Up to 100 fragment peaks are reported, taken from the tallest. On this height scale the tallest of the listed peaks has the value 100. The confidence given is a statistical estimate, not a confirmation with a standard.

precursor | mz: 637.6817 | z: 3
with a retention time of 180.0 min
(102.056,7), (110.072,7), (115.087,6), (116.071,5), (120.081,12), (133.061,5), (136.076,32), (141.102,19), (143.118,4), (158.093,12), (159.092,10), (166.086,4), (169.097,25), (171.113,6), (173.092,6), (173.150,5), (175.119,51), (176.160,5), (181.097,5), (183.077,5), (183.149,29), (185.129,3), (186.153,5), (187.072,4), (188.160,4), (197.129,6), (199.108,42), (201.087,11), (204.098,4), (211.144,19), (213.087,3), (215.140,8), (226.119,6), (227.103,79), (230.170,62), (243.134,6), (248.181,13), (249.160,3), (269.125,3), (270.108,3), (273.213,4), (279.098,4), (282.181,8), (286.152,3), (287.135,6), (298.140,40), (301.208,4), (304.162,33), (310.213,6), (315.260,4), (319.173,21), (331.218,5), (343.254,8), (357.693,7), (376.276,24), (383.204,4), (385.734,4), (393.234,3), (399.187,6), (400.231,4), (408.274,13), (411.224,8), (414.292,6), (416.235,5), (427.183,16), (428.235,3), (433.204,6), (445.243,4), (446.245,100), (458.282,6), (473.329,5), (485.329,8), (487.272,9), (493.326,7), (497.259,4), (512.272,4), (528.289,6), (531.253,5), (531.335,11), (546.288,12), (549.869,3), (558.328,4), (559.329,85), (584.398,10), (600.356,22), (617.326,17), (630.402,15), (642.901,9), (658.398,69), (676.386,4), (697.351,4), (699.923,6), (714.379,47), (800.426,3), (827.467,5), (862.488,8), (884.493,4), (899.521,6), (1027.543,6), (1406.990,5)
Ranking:
  [+229.1629]-TDLVPEAELPAIEER | firm
PTMs: a TMT 6/10/11-plex tag on the N-terminus; Calculated monoisotopic mass: 1910.0200 Da; Error: +1.7 ppm; Intensity explained: 49%; Bond coverage: 12 of 14; Observed mass: 1910.023 Da
What each peak is: 175.12: y1 | 304.16: y2 | 433.20: y3 | 546.29: y4 | 617.33: y5 | 714.38: y6 | 357.69: y6^2 | 827.47: y7 | 1027.54: y9 | 331.22: b1 | 446.25: b2 | 559.33: b3 | 658.40: b4 | 884.49: b6 | 158.09: y1-NH3 | 286.15: y2-H2O | 287.14: y2-NH3 | 697.35: y6-NH3 | 428.24: b2-H2O | 531.34: a3 | 630.40: a4 | 282.18: int. LPA | 298.14: int. PEA | 310.21: int. LVP | 411.22: int. AELP | 427.18: int. PEAE | 102.06: Imm-E | 230.17: intact tag

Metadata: The sample under study is from Emiliania huxleyi. enzyme=trypsin. Instrument: Q Exactive HF, HCD.